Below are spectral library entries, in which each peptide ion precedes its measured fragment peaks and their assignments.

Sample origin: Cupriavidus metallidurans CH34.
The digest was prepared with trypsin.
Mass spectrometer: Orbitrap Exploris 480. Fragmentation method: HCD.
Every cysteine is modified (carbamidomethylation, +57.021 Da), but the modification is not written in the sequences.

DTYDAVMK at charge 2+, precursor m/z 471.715
(100.076, 53)
(101.071, 46)
(102.055, 28)
(104.053, 117) imm(M)
(110.071, 156)
(111.055, 25)
(119.049, 31)
(120.081, 27)
(126.055, 157)
(127.087, 25)
(129.066, 126)
(129.102, 263) y1-18
(130.086, 149) y1-17
(136.076, 800) imm(Y)
(143.118, 47) internal-AV-28
(144.065, 1000)
(147.113, 365) y1
(153.066, 46)
(154.049, 28)
(155.082, 28)
(159.077, 26) internal-DA-28
(170.093, 69)
(171.077, 154)
(171.112, 46) internal-AV
(175.119, 78)
(185.164, 35)
(186.124, 28)
(187.071, 77) internal-DA
(187.144, 31)
(189.087, 915) a2
(199.071, 96) b2-18
(201.124, 37)
(202.087, 29)
(204.134, 30)
(217.082, 245) b2
(219.112, 25)
(237.123, 143)
(247.108, 64)
(251.102, 33) internal-YD-28
(257.163, 26)
(260.143, 71) y2-18
(261.155, 31)
(275.101, 33)
(278.153, 562) y2
(279.097, 261) internal-YD
(286.139, 223) internal-DAV
(290.161, 47)
(308.172, 88)
(334.139, 54)
(350.134, 472) internal-YDA
(350.187, 31)
(362.133, 37) b3-18
(377.222, 125) y3
(417.178, 27) internal-DAVM
(421.208, 134)
(448.259, 244) y4
(449.203, 93) internal-YDAV
(481.177, 30)
(563.286, 404) y5
(712.411, 25)
(713.424, 30)
(726.350, 397) y6
(730.419, 44)
(834.412, 33)
P(correct): 0.99

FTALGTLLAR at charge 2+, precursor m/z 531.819
(120.081, 1000) imm(F)
(129.102, 107)
(136.076, 78)
(145.098, 93) internal-TA-28
(147.113, 62)
(157.134, 138) internal-AL-28
(159.076, 47) internal-GT
(159.092, 91)
(169.133, 83)
(172.115, 45)
(173.092, 149) internal-TA
(175.119, 223) y1
(176.106, 417)
(185.094, 52)
(185.129, 66) internal-AL
(186.090, 60)
(197.129, 82) internal-TL-18
(201.123, 88)
(215.140, 40) internal-TL
(217.137, 93)
(221.128, 411) a2
(231.113, 752) b2-18
(240.135, 38)
(242.113, 99)
(242.149, 59) internal-ALG
(245.131, 42)
(246.156, 46) y2
(249.123, 143) b2
(254.150, 118) internal-LGT-18
(261.160, 123)
(272.125, 66)
(272.161, 122) internal-LGT
(295.140, 50)
(302.111, 49)
(302.150, 499) b3-18
(313.150, 45)
(320.163, 65) b3
(325.187, 52)
(342.214, 56) y3-17
(343.157, 54)
(359.239, 97) y3
(378.178, 64)
(385.239, 43)
(396.187, 97)
(397.197, 44)
(414.195, 60)
(442.225, 55)
(472.321, 97) y4
(477.250, 53)
(481.745, 45)
(486.259, 40)
(495.257, 56)
(513.266, 64)
(573.373, 102) y5
(612.382, 67) y6-18
(630.392, 991) y6
(645.331, 39)
(717.364, 61)
(743.476, 587) y7
(814.515, 725) y8
(818.444, 41)
(865.429, 72)
(897.557, 44) y9-18
(915.556, 175) y9
P(correct): 0.99

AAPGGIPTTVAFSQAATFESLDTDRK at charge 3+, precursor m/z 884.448
(199.108, 81) internal-PT
(200.139, 47)
(212.103, 818) internal-PGG
(216.097, 48) internal-SQ
(218.148, 49)
(229.130, 163)
(264.134, 56)
(271.140, 69) internal-QAA
(282.145, 166) internal-PTT-18
(283.142, 68) internal-APGG
(297.192, 1000)
(300.155, 123) internal-PTT
(303.213, 225) y2
(325.187, 460) internal-PGGI
(332.194, 63)
(354.175, 109) b5
(368.230, 84)
(371.236, 58)
(381.208, 74)
(396.224, 113)
(397.724, 74)
(399.224, 118) internal-PTTV
(401.168, 49)
(422.240, 58) internal-PGGIP
(439.266, 118) a6
(452.249, 76)
(467.261, 132) b6
(470.262, 105) internal-PTTVA
(512.206, 75)
(519.287, 193) y4
(606.307, 48)
(617.326, 88) internal-PTTVAF
(631.341, 52)
(634.315, 132) y5
(702.379, 84)
(705.379, 47)
(723.404, 104)
(747.402, 77) y6
(794.439, 83)
(815.455, 57)
(832.430, 46)
(834.429, 246) y7
(893.931, 68) y16^2+
(903.455, 50)
(905.484, 76)
(943.504, 97)
(944.520, 53)
(945.470, 49) y8-18
(963.473, 201) y8
(993.984, 48) y18^2+
(1044.539, 46)
(1075.527, 46)
(1084.535, 92) y20-17^2+
(1093.050, 365) y20^2+
(1110.541, 236) y9
(1211.588, 291) y10
(1219.557, 46)
(1282.625, 277) y11
(1353.666, 274) y12
(1481.722, 96) y13
(1568.755, 306) y14
(1715.831, 212) y15
(1717.792, 83)
(1786.865, 208) y16
P(correct): 0.99

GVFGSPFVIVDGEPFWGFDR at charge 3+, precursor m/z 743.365
(157.098, 89) b2
(157.134, 104)
(159.092, 298) imm(W)
(169.097, 203)
(173.092, 152)
(175.119, 308) y1
(185.092, 73)
(185.165, 138)
(187.145, 75)
(197.128, 141)
(199.108, 137)
(201.122, 96)
(213.160, 87)
(215.140, 77)
(217.134, 568)
(227.102, 254)
(242.077, 90)
(245.128, 522)
(299.175, 91)
(332.160, 151) internal-SPF
(344.196, 158) internal-PFV
(374.170, 135) internal-EPF
(457.280, 85) internal-PFVI
(462.723, 182) y7^2+
(474.281, 77)
(478.303, 371)
(494.235, 338) y4
(542.261, 202)
(544.319, 271)
(558.335, 73)
(591.238, 283)
(592.249, 103)
(617.306, 88)
(627.362, 107)
(629.365, 190)
(635.321, 72)
(662.379, 178)
(680.314, 374) y5
(690.326, 108)
(702.426, 74)
(705.327, 147)
(730.410, 322)
(762.348, 79)
(775.470, 491)
(791.413, 80) b8
(801.455, 76)
(802.460, 86)
(827.383, 202) y6
(846.510, 432)
(848.509, 90)
(872.445, 74)
(904.493, 76) b9
(924.431, 769) y7
(926.432, 110)
(929.551, 94)
(947.560, 911)
(964.404, 1000)
(1035.474, 130) y8-18
(1060.639, 168)
(1063.468, 667)
(1110.509, 224) y9
(1176.552, 84)
(1225.526, 220) y10
(1324.595, 114) y11
P(correct): 0.99